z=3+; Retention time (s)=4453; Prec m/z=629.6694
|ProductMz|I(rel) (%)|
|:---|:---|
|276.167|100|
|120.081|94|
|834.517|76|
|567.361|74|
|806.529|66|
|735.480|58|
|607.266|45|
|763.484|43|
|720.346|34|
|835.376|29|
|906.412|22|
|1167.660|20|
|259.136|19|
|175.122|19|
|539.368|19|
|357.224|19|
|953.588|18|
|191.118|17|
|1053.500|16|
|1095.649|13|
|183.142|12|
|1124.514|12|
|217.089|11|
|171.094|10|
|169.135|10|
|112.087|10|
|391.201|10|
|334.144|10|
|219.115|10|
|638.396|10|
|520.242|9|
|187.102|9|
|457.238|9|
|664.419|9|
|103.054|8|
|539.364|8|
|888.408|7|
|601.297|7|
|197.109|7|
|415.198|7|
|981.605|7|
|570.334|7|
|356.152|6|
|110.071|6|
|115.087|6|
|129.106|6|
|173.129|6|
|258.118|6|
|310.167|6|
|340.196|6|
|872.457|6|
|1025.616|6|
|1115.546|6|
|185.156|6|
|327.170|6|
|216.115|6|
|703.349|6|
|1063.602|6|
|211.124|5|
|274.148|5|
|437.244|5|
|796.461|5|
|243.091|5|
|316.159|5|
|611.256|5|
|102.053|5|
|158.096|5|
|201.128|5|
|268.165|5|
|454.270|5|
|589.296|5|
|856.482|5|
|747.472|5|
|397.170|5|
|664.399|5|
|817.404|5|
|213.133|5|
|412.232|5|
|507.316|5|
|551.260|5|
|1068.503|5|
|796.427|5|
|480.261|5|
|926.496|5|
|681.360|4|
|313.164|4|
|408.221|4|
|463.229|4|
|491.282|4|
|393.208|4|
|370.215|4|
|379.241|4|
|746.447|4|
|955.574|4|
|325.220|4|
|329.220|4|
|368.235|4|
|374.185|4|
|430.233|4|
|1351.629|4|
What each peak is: 112.087 = imm R-17 | 120.081 = imm F | 173.129 = a_2 | 175.122 = y_1 | 191.118 = internal AF-28 | 219.115 = internal AF | 259.136 = y_2-17 | 268.165 = internal PVA | 276.167 = y_2 | 340.196 = b_3-17 | 357.224 = b_3 | 391.201 = y_3 | 437.244 = b_4-17 | 454.270 = b_4 | 520.242 = y_4 | 539.368 = a_5 | 567.361 = b_5 | 601.297 = internal PVAFAD | 607.266 = y_5 | 664.419 = b_6 | 720.346 = y_6 | 746.447 = b_7-17 | 763.484 = b_7 | 806.529 = a_8 | 834.517 = b_8 | 835.376 = y_7 | 888.408 = y_8-18 | 906.412 = y_8 | 953.588 = a_9 | 981.605 = b_9 | 1053.500 = y_9 | 1124.514 = y_10 | 1167.660 = b_11
Hits:
1) SLRPLPVAFADLSEDTR | very strong
Chemical formula: C83H135N23O27
Precursor mass error: -1.8 ppm
Intensity explained: 65%
Backbone bonds with an ion: 14 of 16
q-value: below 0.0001
Protein: Lysine--tRNA ligase (lysS, Q8NM92)
Location: 163-179
Order not shown by the fragments: S1-R3

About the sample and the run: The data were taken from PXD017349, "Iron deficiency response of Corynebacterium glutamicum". The sample material stems from Corynebacterium glutamicum ATCC 13032. Experimental condition: strain: ATCC 13032; genotype: wild type; material: cells; medium: glucose minimal medium; time: late exponential phase; treatment: regular iron; dose: 36 µM iron. Peptides were generated by digestion with trypsin. Run on TripleTOF 6600.